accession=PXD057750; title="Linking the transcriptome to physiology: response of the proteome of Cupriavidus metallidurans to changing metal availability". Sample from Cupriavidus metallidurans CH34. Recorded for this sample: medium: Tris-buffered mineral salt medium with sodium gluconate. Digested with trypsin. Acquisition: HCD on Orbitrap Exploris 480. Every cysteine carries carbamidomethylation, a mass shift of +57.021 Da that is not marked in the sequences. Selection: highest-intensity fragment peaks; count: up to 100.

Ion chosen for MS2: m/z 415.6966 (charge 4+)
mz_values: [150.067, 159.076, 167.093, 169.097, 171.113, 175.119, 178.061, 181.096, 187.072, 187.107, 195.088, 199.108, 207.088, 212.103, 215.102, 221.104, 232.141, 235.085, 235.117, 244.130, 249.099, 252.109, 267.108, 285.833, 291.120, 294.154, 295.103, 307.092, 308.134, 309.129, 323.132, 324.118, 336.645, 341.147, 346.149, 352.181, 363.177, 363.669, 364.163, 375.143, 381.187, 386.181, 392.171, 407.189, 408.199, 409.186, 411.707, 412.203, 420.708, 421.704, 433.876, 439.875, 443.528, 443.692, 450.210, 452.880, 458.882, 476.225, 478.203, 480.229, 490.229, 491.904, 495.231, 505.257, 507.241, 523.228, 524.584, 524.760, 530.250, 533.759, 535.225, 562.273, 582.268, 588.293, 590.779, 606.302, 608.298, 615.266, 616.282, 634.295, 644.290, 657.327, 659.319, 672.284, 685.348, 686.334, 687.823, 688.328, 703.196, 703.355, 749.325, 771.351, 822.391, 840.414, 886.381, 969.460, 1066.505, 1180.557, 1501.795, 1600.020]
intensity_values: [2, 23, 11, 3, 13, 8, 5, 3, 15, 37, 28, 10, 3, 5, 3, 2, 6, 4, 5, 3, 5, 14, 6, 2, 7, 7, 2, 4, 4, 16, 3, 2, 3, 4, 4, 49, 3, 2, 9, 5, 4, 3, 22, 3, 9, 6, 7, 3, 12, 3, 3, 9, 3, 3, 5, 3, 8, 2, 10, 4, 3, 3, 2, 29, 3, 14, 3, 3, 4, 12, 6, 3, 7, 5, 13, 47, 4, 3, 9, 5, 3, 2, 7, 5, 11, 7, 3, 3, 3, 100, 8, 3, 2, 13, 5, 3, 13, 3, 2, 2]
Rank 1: ADVGHNPEHPTICGR [99%]
Molecular formula: C68H106N24O23S
Precursor error: -0.6 ppm
Share of listed intensity explained: 79%
Cleavages seen: 14 of 14
From protein: Isoleucine--tRNA ligase (ileS, Q1LJB8)
Protein positions: 930-944
Assignments:
- a2+, 159.076
- internal GH-CO, 167.093
- internal PT-CO, 171.113
- y1+, 175.119
- internal PT-H2O, 181.096
- b2+, 187.072
- internal DV-CO, 187.107
- internal GH, 195.088
- internal PT, 199.108
- internal NP, 212.103
- internal DV, 215.102
- y2+, 232.141
- internal HP, 235.117
- internal EH-H2O, 249.099
- internal HN, 252.109
- internal EH, 267.108
- internal VGH, 294.154
- internal GHN, 309.129
- internal NPE-H2O, 323.132
- internal NPE, 341.147
- internal PEH-H2O, 346.149
- y6++, 352.181
- internal PEH, 364.163
- y3-NH3+, 375.143
- y3+, 392.171
- internal VGHN, 408.199
- internal DVGH, 409.186
- y7-H2O++, 411.707
- y7-NH3++, 412.203
- y7++, 420.708
- y11+++, 439.875
- y12+++, 458.882
- y8-H2O++, 476.225
- internal HNPE, 478.203
- y13+++, 491.904
- y4+, 505.257
- y9-H2O++, 524.760
- y14+++, 530.250
- y9++, 533.759
- y10-NH3++, 582.268
- y5-H2O+, 588.293
- y10++, 590.779
- y5+, 606.302
- y11++, 659.319
- y6-H2O+, 685.348
- y6-NH3+, 686.334
- y12++, 687.823
- y12++ isotope, 688.328
- y6+, 703.355
- y7+, 840.414
- y8+, 969.460
- y9+, 1066.505
- y10+, 1180.557